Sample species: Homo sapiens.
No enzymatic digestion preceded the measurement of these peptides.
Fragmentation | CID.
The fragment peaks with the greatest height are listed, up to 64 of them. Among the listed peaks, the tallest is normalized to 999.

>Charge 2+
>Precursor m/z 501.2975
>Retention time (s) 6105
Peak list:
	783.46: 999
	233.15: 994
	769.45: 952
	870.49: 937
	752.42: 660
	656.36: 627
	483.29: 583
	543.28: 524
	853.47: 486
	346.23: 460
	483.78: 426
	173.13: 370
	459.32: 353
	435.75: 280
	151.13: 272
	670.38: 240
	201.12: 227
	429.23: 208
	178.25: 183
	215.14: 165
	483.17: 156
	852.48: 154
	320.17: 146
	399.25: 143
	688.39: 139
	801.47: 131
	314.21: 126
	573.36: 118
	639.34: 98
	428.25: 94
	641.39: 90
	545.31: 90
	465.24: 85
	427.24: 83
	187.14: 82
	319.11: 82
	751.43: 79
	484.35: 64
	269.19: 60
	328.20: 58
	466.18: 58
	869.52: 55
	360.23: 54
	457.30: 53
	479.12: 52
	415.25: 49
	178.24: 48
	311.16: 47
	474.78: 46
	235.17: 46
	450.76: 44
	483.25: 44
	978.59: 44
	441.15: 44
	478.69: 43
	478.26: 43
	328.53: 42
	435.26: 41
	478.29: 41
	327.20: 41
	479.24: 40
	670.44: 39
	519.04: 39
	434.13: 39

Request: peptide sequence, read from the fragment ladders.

Precursor m/z 501.2975, charge 2+, neutral mass 1000.580 Da.

y series read C-terminus first; origin at water plus a proton (19.018):
y2 233.15: +214.13 = a gap that may be L/I + T (this step gives no order)
y3 346.23: +113.08 = L/I
y4 459.32: +113.09 = L/I
y5 573.36: +114.04 = N
y6 688.39: +115.03 = D
y7 801.47: +113.08 = L/I
Delta mass, final y ion to intact peptide (MH+): 200.12 = a gap that may be L/I + S, or T + V (this step gives no order)

Series: b; read from: N-terminus; start: a proton (1.007):
b2 201.12: +200.11 = a gap that may be L/I + S, or T + V (this step gives no order)
b3 314.21: +113.09 = L/I
b4 429.23: +115.02 = D
b5 543.28: +114.05 = N
b6 656.36: +113.08 = L/I
b7 769.45: +113.09 = L/I
b8 870.49: +101.04 = T
From the last b ion up to MH+ less water: 113.09 = L/I

Sequence with mass gaps: (200.11 Da)LDNLLTL. Leu and Ile weigh the same, so both are written L.

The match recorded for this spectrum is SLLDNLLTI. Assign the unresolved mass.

- SL: calculated 200.116, observed 200.11
The whole peptide comes to 1000.580 Da, against 1000.580 measured.

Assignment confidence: 99%
Explained peaks: 173.13 [a2]; 201.12 [b2]; 215.14 [y2-18]; 233.15 [y2]; 314.21 [b3]; 346.23 [y3]; 429.23 [b4]; 459.32 [y4]; 543.28 [b5]; 573.36 [y5]; 639.34 [b6-17]; 656.36 [b6]; 670.38 [y6-18]; 688.39 [y6]; 751.43 [b7-18]; 752.42 [b7-17]; 769.45 [b7]; 783.46 [y7-18]; 801.47 [y7]; 852.48 [b8-18]; 853.47 [b8-17]; 870.49 [b8]